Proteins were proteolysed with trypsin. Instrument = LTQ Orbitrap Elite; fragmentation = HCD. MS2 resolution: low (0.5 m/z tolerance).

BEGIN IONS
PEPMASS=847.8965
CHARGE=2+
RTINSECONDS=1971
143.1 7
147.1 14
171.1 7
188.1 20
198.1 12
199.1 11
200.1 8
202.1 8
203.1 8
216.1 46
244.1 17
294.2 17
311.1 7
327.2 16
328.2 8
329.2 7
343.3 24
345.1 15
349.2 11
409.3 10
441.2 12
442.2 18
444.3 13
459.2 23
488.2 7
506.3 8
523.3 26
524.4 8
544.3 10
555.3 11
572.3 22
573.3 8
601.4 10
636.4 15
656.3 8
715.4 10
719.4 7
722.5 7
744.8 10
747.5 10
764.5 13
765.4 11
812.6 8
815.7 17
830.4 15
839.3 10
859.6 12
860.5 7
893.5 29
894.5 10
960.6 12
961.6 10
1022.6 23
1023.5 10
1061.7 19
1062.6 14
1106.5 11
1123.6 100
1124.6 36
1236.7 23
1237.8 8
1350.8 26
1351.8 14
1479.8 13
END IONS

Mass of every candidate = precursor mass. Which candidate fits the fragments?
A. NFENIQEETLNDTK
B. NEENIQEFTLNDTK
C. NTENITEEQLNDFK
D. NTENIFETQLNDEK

It's C: NTENITEEQLNDFK. b and y ions matched to peaks: 1 for A, 2 for B, 16 for C and 10 for D.

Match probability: 0.99
Identified fragments: 147.1 -> y1 +K | 294.2 -> y2 +F | 409.3 -> y3 +D | 523.3 -> y4 +N | 636.4 -> y5 +L | 764.5 -> y6 +Q | 893.5 -> y7 +E | 1022.6 -> y8 +E | 1123.6 -> y9 +T | 1236.7 -> y10 +I | 1350.8 -> y11 +N | 1479.8 -> y12 +E | 216.1 -> b2 +NT | 345.1 -> b3 +E | 459.2 -> b4 +N | 572.3 -> b5 +I | 506.3 -> y4-NH3 | 1106.5 -> y9-NH3 | 198.1 -> b2-H2O | 327.2 -> b3-H2O | 441.2 -> b4-H2O | 442.2 -> b4-NH3 | 555.3 -> b5-NH3 | 656.3 -> b6-NH3 | 188.1 -> a2 | 544.3 -> a5 | 839.3 -> prec-H2O²⁺ | 524.4 -> y4+i | 573.3 -> b5+i | 894.5 -> y7+i | 1023.5 -> y8+i | 1124.6 -> y9+i | 1237.8 -> y10+i | 1351.8 -> y11+i